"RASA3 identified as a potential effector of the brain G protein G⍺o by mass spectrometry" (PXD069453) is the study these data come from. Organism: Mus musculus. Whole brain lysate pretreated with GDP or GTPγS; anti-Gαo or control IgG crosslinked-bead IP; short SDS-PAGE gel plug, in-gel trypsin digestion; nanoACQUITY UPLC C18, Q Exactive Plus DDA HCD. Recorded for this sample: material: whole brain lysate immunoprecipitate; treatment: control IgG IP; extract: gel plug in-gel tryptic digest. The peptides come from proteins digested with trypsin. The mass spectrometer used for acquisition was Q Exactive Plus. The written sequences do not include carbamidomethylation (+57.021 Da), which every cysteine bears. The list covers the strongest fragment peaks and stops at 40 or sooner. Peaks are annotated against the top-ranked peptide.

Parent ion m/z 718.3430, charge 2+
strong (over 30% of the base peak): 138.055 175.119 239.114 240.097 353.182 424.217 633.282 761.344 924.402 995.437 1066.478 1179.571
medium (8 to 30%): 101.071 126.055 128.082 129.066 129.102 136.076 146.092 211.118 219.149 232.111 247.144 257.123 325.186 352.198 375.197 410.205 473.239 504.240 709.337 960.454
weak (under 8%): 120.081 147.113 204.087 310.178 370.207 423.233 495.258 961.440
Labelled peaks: 101.071 a1, 136.076 imm. Y, 175.119 y1, 239.114 b2-18, 240.097 b2-17, 257.123 b2, 352.198 b3-18, 353.182 b3-17, 370.207 b3, 375.197 y3, 423.233 b4-18, 424.217 b4-17, 495.258 b5-17, 504.240 y4, 633.282 y5, 709.337 parent-18^2+, 761.344 y6, 924.402 y7, 995.437 y8, 1066.478 y9
Possible sequences:
#1 QQLAAYQEEAER: confident
Elemental formula: C60H94N18O23
Theoretical neutral mass: 1434.6739 Da
Precursor mass error: -1.7 ppm
From protein: Homer protein homolog 1 (Homer1, Q9Z2Y3)
Protein positions: 225-236
Species: Mus musculus
Observed mass: 1434.671 Da
Order not shown by the fragments: A10-E11